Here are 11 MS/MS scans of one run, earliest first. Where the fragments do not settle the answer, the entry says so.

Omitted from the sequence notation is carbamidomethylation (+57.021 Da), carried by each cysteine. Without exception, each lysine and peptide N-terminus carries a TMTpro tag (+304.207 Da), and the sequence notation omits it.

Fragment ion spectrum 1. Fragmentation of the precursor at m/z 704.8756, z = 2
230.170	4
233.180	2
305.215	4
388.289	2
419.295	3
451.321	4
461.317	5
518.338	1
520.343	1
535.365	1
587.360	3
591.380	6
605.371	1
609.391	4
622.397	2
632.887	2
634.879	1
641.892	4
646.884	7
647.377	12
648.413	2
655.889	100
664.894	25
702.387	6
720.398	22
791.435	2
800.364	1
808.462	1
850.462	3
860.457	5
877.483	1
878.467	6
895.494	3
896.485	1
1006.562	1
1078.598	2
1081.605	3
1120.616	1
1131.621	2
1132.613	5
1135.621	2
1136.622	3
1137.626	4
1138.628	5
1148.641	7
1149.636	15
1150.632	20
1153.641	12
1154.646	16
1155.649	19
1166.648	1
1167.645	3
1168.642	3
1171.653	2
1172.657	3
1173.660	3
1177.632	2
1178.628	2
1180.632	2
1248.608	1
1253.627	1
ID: RGSDAS[+79.9663]K [0.99]
Protein's organism: Plasmodium falciparum
Annotation: 305.215 is intact tag, 451.321 is y1, 461.317 is b1, 518.338 is b2, 520.343 is y2-98, 587.360 is b3-18, 591.380 is y3-98, 605.371 is b3, 655.889 is precursor-98^2, 702.387 is b4-18, 720.398 is b4, 791.435 is b5, 850.462 is y6-98, 860.457 is b6-98

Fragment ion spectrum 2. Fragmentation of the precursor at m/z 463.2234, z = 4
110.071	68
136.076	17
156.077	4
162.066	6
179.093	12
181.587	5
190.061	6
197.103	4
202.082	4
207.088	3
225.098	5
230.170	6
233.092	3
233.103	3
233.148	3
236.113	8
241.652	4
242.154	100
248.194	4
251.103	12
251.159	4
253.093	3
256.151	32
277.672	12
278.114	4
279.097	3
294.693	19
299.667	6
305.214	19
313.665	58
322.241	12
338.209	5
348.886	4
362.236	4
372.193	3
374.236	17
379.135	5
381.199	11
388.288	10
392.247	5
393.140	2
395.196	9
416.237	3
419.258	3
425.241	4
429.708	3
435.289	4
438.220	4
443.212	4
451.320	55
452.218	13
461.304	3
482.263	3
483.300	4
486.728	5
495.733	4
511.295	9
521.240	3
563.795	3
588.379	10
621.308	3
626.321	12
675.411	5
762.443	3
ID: S[+79.9663]HDYNSSSHK [0.99]
Protein's organism: Plasmodium falciparum
Annotation: 110.071 is imm H, 136.076 is imm Y, 197.103 is int SH-28, 202.082 is int NS, 207.088 is int SH-18, 225.098 is int SH, 251.103 is int DY-28, 253.093 is int HD, 256.151 is b2-98^2, 278.114 is int YN, 279.097 is int DY, 294.693 is y2^2, 305.214 is intact tag, 313.665 is b3-98^2, 338.209 is y3^2, 393.140 is int DYN, 395.196 is b4-98^2, 416.237 is y5-18^2, 425.241 is y5^2, 451.320 is y1, 452.218 is b5-98^2, 482.263 is y6^2, 495.733 is b6-98^2, 511.295 is b2-98, 563.795 is y7^2, 588.379 is y2, 621.308 is y8^2, 626.321 is b3-98, 675.411 is y3, 762.443 is y4

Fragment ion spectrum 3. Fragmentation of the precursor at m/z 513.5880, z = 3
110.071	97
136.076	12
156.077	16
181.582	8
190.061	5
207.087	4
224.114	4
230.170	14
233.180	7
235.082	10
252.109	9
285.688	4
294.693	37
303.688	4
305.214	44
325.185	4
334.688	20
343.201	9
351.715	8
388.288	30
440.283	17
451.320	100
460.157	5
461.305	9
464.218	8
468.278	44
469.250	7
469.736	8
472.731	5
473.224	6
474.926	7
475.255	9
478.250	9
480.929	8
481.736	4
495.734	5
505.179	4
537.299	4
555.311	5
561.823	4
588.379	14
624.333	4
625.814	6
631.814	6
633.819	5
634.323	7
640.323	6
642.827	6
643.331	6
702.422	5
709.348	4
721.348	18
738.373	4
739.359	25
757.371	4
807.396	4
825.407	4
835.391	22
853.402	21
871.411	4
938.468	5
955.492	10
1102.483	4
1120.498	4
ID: YSS[+79.9663]DNHK [0.95]
Protein's organism: Plasmodium falciparum
Annotation: 110.071 is imm H, 136.076 is imm Y, 224.114 is int NH-28, 252.109 is int NH, 294.693 is y2^2, 305.214 is intact tag, 343.201 is y3-17^2, 351.715 is y3^2, 440.283 is a1, 451.320 is y1, 468.278 is b1, 480.929 is precursor-98^3, 495.734 is b6-98^2, 537.299 is b2-18, 555.311 is b2, 588.379 is y2, 624.333 is b3-98, 702.422 is y3, 739.359 is b4-98, 853.402 is b5-98

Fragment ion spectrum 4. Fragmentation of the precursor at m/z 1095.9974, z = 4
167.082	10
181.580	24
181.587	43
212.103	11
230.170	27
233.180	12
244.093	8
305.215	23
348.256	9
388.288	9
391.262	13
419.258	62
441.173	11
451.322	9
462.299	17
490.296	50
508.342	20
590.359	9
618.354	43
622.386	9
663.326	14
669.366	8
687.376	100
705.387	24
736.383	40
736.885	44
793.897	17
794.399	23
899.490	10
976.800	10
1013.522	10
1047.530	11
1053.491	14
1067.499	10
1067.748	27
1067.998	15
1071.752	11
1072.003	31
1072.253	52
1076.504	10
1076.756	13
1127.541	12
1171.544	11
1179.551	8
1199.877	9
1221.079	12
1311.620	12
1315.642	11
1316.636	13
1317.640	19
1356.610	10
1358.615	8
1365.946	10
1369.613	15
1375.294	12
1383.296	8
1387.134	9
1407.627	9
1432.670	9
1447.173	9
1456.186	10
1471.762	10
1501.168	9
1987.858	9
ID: NAQS[+79.9663]PNNDNDQNEVVGANEREDDSTNRNYNNGK [0.90]
Protein's organism: Plasmodium falciparum
Annotation: 305.215 is intact tag, 391.262 is a1, 419.258 is b1, 441.173 is int PNND, 451.322 is y1, 462.299 is a2, 490.296 is b2, 508.342 is y2, 590.359 is a3, 618.354 is b3, 622.386 is y3, 687.376 is b4-98, 736.383 is y10^2, 736.885 is y10^2 13C, 793.897 is y11^2, 794.399 is y11^2 13C, 899.490 is y5, 1127.541 is b8-98, 1179.551 is y18^2, 1356.610 is b10-98, 1471.762 is y10

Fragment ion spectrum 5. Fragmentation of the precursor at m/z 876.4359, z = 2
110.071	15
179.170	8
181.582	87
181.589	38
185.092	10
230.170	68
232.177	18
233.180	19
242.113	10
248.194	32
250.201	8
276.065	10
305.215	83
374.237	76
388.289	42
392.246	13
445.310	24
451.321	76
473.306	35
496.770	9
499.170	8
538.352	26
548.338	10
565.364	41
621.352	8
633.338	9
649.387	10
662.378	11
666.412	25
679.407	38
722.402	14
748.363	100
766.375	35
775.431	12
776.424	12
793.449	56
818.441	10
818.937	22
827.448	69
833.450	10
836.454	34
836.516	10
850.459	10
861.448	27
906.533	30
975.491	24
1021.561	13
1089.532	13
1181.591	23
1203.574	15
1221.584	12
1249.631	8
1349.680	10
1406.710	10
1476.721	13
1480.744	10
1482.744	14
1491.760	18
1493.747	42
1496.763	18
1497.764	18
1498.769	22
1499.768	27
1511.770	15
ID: S[+79.9663]VCDINNNK [0.99]
Protein's organism: Plasmodium falciparum
Annotation: 305.215 is intact tag, 451.321 is y1, 473.306 is b2-98, 548.338 is y2-17, 565.364 is y2, 633.338 is b3-98, 662.378 is y3-17, 679.407 is y3, 748.363 is b4-98, 776.424 is y4-17, 793.449 is y4, 827.448 is precursor-98^2, 861.448 is b5-98, 906.533 is y5, 975.491 is b6-98, 1021.561 is y6, 1089.532 is b7-98, 1181.591 is y7, 1203.574 is b8-98

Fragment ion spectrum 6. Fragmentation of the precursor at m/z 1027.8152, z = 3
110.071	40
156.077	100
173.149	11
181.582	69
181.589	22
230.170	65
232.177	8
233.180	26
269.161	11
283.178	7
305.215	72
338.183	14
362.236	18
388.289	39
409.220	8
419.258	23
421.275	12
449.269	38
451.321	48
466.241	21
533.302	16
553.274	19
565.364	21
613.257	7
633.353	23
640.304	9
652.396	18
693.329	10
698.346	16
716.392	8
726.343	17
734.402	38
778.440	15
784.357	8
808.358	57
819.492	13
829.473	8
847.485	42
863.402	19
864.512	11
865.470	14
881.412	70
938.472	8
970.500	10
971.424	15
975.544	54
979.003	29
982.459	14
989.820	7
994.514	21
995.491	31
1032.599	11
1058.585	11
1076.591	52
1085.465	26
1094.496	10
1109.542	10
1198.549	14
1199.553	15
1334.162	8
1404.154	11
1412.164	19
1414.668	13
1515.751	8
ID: NNCDYNIKEDDESGS[+79.9663]SNK [0.90] / NNCDYNIKEDDES[+79.9663]GSSNK [0.05]
Localization is not certain.
Protein's organism: Plasmodium falciparum
Annotation under the best match: 305.215 is intact tag, 419.258 is b1, 451.321 is y1, 533.302 is b2, 565.364 is y2, 652.396 is y3, 693.329 is b3, 778.440 is y5-98, 808.358 is b4, 865.470 is y6-98, 971.424 is b5, 994.514 is y7-98, 1085.465 is b6, 1109.542 is y8-98, 1198.549 is b7, 1199.553 is b7 13C

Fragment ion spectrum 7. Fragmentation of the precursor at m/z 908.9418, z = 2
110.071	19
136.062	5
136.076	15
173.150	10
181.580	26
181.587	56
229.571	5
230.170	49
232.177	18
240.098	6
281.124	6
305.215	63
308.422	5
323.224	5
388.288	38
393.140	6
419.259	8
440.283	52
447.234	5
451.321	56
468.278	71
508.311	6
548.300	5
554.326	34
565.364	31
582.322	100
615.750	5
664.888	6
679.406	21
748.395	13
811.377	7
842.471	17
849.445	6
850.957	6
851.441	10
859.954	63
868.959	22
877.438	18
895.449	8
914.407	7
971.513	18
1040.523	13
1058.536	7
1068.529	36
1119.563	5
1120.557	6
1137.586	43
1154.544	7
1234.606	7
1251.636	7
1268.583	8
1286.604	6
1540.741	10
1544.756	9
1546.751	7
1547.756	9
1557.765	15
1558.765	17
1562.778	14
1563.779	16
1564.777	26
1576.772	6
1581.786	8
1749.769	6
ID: YNPS[+79.9663]EYNNK [0.99]
Protein's organism: Plasmodium falciparum
Annotation: 136.076 is imm Y, 305.215 is intact tag, 440.283 is a1, 451.321 is y1, 468.278 is b1, 554.326 is a2, 565.364 is y2, 582.322 is b2, 679.406 is y3, 748.395 is b4-98, 842.471 is y4, 859.954 is precursor-98^2, 877.438 is b5-98, 971.513 is y5, 1137.586 is y7-98, 1154.544 is b7-98, 1251.636 is y8-98, 1268.583 is b8-98

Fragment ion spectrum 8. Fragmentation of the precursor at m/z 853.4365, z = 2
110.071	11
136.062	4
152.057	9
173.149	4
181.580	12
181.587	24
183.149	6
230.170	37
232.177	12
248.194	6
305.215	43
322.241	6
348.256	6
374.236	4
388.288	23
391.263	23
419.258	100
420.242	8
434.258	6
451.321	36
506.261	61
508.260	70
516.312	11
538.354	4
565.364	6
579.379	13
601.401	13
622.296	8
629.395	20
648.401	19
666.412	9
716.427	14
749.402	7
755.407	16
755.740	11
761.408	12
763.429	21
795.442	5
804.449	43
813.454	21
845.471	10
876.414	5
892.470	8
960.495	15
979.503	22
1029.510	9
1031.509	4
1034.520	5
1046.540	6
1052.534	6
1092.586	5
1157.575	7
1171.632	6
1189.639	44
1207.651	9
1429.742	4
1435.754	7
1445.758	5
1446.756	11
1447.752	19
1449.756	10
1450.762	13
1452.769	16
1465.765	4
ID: NPLSEDS[+79.9663]QK [0.99]
Protein's organism: Plasmodium falciparum
Annotation: 305.215 is intact tag, 391.263 is a1, 419.258 is b1, 451.321 is y1, 516.312 is b2, 579.379 is y2, 601.401 is a3, 629.395 is b3, 648.401 is y3-98, 716.427 is b4, 763.429 is y4-98, 804.449 is precursor-98^2, 845.471 is b5, 892.470 is y5-98, 960.495 is b6, 979.503 is y6-98, 1029.510 is b7-98, 1092.586 is y7-98, 1157.575 is b8-98, 1189.639 is y8-98

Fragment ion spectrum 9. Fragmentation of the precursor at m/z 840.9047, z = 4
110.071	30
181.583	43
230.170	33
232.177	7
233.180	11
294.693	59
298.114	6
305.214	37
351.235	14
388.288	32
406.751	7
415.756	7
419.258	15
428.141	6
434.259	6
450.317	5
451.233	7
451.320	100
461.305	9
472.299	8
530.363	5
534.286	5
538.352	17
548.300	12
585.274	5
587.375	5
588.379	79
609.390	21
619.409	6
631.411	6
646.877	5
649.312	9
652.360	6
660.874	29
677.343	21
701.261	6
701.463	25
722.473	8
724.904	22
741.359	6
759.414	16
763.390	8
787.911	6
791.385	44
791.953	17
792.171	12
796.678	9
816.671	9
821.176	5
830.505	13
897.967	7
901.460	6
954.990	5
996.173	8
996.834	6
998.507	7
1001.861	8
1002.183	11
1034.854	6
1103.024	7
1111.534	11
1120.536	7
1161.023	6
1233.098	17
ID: NEENPKQS[+79.9663]YNNS[+79.9663]EDIEIHK [0.95]
Protein's organism: Plasmodium falciparum
Annotation: 110.071 is imm H, 294.693 is y2^2, 305.214 is intact tag, 351.235 is y3^2, 406.751 is y4-18^2, 415.756 is y4^2, 419.258 is b1, 451.320 is y1, 472.299 is y5^2, 530.363 is int PK, 548.300 is b2, 588.379 is y2, 652.360 is b6-17^2, 660.874 is b6^2, 677.343 is b3, 701.463 is y3, 724.904 is b7^2, 759.414 is b8-98^2, 763.390 is a4, 791.385 is b4, 830.505 is y4, 897.967 is b10-98^2, 954.990 is b11-98^2

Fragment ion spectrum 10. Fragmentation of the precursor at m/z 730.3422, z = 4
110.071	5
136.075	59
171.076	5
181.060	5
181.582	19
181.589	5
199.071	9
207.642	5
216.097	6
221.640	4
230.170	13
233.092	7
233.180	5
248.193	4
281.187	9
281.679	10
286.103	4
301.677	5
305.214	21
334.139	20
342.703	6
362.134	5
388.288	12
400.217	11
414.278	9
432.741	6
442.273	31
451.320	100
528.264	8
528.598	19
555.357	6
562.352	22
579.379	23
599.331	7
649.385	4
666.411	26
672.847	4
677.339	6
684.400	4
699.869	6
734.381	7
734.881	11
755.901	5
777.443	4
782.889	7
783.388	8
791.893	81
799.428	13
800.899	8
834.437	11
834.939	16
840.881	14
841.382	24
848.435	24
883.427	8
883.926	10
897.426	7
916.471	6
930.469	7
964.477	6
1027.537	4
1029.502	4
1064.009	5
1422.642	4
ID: HLEDLERSNS[+79.9663]DIYS[+79.9663]ESQK [0.95]
Protein's organism: Plasmodium falciparum
Annotation: 110.071 is imm H, 136.075 is imm Y, 216.097 is int SQ, 221.640 is b1^2, 281.679 is y2-17^2, 305.214 is intact tag, 342.703 is b3^2, 400.217 is b4^2, 414.278 is a1, 432.741 is y5-98^2, 442.273 is b1, 451.320 is y1, 555.357 is b2, 562.352 is y2-17, 579.379 is y2, 599.331 is b7^2, 649.385 is y3-17, 666.411 is y3, 684.400 is b3, 699.869 is b9^2, 734.381 is b10-98^2, 734.881 is b10-98^2 13C, 777.443 is y4-18, 791.893 is b11-98^2, 799.428 is b4, 840.881 is b11^2, 841.382 is b11^2 13C, 848.435 is b12-98^2, 897.426 is b12^2, 1027.537 is y6-98, 1422.642 is y9-98

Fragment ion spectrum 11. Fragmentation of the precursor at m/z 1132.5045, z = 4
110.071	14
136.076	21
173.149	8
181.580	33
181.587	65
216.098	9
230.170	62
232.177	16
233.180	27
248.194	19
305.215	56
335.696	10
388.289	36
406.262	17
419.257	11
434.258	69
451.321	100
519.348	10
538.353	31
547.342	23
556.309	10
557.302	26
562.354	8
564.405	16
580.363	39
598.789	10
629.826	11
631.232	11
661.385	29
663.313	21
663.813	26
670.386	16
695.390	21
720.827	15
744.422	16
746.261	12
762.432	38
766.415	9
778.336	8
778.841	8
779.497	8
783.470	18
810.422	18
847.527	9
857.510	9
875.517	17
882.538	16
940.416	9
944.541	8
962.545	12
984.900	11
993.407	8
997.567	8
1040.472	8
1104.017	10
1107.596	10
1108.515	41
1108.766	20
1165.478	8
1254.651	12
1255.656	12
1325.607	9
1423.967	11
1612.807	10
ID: EINTISYELEDTKS[+79.9663]DDEEGDDDERDDDDEK [0.65] / EINTISYELEDT[+79.9663]KSDDEEGDDDERDDDDEK [0.30]
Localization is not certain.
Protein's organism: Plasmodium falciparum
Annotation under the best match: 136.076 is imm Y, 216.098 is int NT, 305.215 is intact tag, 406.262 is a1, 434.258 is b1, 451.321 is y1, 519.348 is a2, 547.342 is b2, 562.354 is y2-18, 580.363 is y2, 598.789 is y7^2, 661.385 is b3, 663.313 is y8^2, 663.813 is y8^2 13C, 695.390 is y3, 720.827 is y9^2, 744.422 is b4-18, 762.432 is b4, 778.336 is y10^2, 778.841 is y10^2 13C, 810.422 is y4, 847.527 is a5, 857.510 is b5-18, 875.517 is b5, 944.541 is b6-18, 962.545 is b6, 984.900 is y14-17^2, 993.407 is y14^2, 1040.472 is y6, 1107.596 is b7-18, 1254.651 is b8, 1255.656 is b8 13C, 1325.607 is y8

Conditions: Sample from Plasmodium falciparum 3D7. Sample details: strain: 3D7; material: schizonts; treatment: compound 2 for 2 h then washout for 15 min; extract: phosphopeptides (SMOAC TiO2 and Fe-NTA), high pH reversed-phase fraction; tmt mix: PKG-GFP control, pkg T695A and pkg T695E lines (rapamycin treated), 3 biological x 2 technical replicates; fraction: 4. Enzyme used for proteolysis: trypsin. Instrument and fragmentation method: Orbitrap Eclipse, HCD.